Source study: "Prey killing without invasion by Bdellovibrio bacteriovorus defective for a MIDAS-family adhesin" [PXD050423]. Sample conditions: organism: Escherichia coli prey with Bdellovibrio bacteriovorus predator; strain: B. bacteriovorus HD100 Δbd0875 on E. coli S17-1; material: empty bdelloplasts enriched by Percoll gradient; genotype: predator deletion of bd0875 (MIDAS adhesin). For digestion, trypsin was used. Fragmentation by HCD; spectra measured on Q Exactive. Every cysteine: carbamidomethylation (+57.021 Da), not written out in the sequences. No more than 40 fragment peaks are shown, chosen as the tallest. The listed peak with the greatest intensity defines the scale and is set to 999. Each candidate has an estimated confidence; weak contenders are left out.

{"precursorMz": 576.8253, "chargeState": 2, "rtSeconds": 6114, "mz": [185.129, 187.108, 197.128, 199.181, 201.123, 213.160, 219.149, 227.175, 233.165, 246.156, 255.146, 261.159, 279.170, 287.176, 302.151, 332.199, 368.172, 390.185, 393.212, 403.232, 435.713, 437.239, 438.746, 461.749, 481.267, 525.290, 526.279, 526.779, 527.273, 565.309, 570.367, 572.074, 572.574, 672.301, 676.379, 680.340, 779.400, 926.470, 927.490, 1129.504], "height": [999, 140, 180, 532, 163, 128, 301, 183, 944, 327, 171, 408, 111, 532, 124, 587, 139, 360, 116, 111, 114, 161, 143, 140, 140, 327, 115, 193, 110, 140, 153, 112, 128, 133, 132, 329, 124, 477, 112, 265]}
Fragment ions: 565.309: y4+, 680.340: y5+ +D, 779.400: y6+ +V, 926.470: y7+ +F, 227.175: b2+ +LL, 199.181: a2+
Sequence: LLFVDNIYR, 99%
Modified residues: none
Monoisotopic mass: 1151.6339 Da
Share of listed intensity explained: 18%
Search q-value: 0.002
Measured neutral mass: 1151.636 Da
Termini: one end was not made by the enzyme